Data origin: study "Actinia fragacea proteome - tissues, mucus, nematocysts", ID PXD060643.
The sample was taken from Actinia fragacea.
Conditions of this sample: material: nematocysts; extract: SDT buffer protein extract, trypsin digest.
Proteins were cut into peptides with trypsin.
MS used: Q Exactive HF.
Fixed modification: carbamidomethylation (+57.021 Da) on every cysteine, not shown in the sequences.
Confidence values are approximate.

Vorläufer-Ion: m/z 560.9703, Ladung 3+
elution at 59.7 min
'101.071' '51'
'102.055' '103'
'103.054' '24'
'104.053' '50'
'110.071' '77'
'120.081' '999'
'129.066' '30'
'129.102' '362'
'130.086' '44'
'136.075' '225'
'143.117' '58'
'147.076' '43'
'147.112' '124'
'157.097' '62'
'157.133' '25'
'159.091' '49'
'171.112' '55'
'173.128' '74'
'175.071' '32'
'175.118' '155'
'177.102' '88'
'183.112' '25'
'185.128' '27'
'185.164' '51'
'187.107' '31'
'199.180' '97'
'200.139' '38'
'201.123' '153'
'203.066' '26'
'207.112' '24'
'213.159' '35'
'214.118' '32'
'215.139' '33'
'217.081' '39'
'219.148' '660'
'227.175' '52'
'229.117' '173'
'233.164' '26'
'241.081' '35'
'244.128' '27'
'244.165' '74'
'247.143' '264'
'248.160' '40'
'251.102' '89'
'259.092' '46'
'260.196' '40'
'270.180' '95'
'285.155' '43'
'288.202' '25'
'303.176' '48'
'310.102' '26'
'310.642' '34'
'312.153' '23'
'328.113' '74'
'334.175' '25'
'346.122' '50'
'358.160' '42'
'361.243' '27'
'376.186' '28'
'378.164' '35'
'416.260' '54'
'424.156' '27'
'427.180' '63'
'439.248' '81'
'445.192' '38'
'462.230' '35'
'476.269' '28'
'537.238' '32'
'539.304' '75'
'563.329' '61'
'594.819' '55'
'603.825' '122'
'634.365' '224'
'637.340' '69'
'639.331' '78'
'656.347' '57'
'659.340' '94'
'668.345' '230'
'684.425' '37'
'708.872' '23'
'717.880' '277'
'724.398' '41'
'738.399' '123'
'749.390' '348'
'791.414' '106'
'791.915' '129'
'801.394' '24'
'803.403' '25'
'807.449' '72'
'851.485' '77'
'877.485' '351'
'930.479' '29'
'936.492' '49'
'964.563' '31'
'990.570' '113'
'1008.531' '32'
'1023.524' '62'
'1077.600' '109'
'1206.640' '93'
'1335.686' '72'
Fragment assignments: immonium Q 101.071; immonium E 102.055; immonium F 120.081; int. SI-CO 173.128; y(1) 175.118; int. SI-H2O 183.112; int. SI 201.123; int. ES 217.081; a(2) 219.148; int. VE 229.117; int. EE-H2O 241.081; int. KD 244.128; b(2) 247.143; int. EE 259.092; y(2) 303.176; int. EES-H2O 328.113; int. EES 346.122; int. VEE 358.160; int. FVE 376.186; y(3) 416.260; y(7)++ 439.248; int. VEES 445.192; int. KDAF 462.230; y(9)++ 539.304; y(4) 563.329; y(10)-H2O++ 594.819; y(10)++ 603.825; y(5) 634.365; y(11)-H2O++ 659.340; y(11)++ 668.345; y(12)-H2O++ 708.872; y(12)++ 717.880; y(6) 749.390; y(13)++ 791.414; y(13)++ isotope 791.915; y(7) 877.485; y(8) 990.570; y(9) 1077.600; y(10) 1206.640; y(11) 1335.686
Assignment: VFVEESIKDAFLQR (firm)
Modifications: none; Intensity explained: 63%